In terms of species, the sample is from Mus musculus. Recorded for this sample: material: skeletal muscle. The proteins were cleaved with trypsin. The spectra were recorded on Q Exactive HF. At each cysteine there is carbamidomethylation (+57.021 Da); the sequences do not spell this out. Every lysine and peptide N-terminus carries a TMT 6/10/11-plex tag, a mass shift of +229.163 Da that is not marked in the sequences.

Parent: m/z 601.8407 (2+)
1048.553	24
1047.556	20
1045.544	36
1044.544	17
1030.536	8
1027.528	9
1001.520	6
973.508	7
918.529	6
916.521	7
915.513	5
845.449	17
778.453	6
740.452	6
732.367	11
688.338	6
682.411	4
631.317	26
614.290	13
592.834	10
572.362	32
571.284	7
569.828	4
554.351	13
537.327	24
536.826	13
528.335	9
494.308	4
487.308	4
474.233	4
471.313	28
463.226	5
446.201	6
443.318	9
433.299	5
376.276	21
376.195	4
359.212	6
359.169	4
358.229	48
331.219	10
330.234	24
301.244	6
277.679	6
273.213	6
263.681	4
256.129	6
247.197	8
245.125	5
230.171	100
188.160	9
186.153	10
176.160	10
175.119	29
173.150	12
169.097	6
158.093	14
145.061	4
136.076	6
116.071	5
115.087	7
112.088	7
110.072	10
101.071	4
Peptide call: QLTPASGGSR, near certain
Theoretical neutral mass: 1201.6618 Da | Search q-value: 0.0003 | Order not shown by the fragments: P4-A5, G7-S9
Identified fragments: y(1) (175.119); y(4) (376.195); y(5) (463.226); y(7) (631.317); y(8) (732.367); y(9) (845.449); b(1) (358.229); b(2) (471.313); b(3) (572.362); b(5) (740.452); y(1)-17 (158.093); y(2)-17 (245.125); y(4)-17 (359.169); y(5)-17 (446.201); y(7)-17 (614.290); b(3)-18 (554.351); a(1) (330.234); a(2) (443.318); p-18^2 (592.834); internal-PAS (256.129); Imm-Q (101.071); Imm-R-17 (112.088); tag ion (230.171)